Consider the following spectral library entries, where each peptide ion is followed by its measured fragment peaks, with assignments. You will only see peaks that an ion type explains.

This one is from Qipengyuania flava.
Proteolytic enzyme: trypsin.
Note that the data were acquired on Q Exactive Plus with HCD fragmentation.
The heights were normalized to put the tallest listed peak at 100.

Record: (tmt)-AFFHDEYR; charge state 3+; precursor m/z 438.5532
110.071 | 100 (immonium H) / 112.087 | 2 (immonium R-17)
120.081 | 50 (immonium F) / 136.075 | 8 (immonium Y)
158.092 | 6 (y1-17) / 175.119 | 12 (y1)
230.170 | 8 (whole tag) / 245.076 | 3 (int(DE))
253.093 | 6 (int(HD)) / 273.211 | 7 (a1)
301.207 | 30 (b1) / 321.155 | 7 (y2-17)
338.181 | 23 (y2) / 360.157 | 11 (y5^2+)
366.705 | 2 (b4^2+) / 420.280 | 12 (a2)
424.218 | 5 (b5^2+) / 448.274 | 47 (b2)
449.213 | 3 (y3-18) / 467.223 | 13 (y3)
565.225 | 2 (y4-17) / 567.347 | 15 (a3)
582.250 | 26 (y4) / 595.343 | 25 (b3)
719.309 | 9 (y5) / 866.374 | 3 (y6)
Assignment confidence: very high, 99%